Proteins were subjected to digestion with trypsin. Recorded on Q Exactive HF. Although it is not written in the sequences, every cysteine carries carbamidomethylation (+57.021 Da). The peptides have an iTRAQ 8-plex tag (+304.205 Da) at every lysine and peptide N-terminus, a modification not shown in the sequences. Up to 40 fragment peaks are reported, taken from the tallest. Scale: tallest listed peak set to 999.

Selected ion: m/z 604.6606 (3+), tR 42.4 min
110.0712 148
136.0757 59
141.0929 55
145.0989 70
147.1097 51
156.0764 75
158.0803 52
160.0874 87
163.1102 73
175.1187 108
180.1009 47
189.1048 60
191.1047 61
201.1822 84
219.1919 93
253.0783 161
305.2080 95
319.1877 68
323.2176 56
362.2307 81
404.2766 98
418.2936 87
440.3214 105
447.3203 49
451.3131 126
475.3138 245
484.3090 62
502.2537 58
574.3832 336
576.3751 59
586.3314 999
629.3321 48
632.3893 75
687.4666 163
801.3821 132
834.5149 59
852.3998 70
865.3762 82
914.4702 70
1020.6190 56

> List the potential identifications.
GIVIM(+15.99)IGDNTVM(+15.99)GR, 0.99

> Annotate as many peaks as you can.
m/z 175.1187: y1
m/z 865.3762: y8
m/z 362.2307: b1
m/z 475.3138: b2
m/z 574.3832: b3
m/z 687.4666: b4
m/z 834.5149: b5
m/z 629.3321: y6-CH4SO
m/z 801.3821: y8-CH4SO
m/z 447.3203: a2
m/z 305.2080: tag ion

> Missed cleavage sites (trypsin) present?
There are none.

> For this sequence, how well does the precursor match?
The m/z calculates to 604.6602, so the error is +0.6 ppm.

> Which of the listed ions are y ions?
y1 and y8.

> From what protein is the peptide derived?
Na(+)/K(+)-exchanging ATPase (C7M84_013239, A0A423SWH3), residues 446 to 459; it is shared, with other genes numbering 3.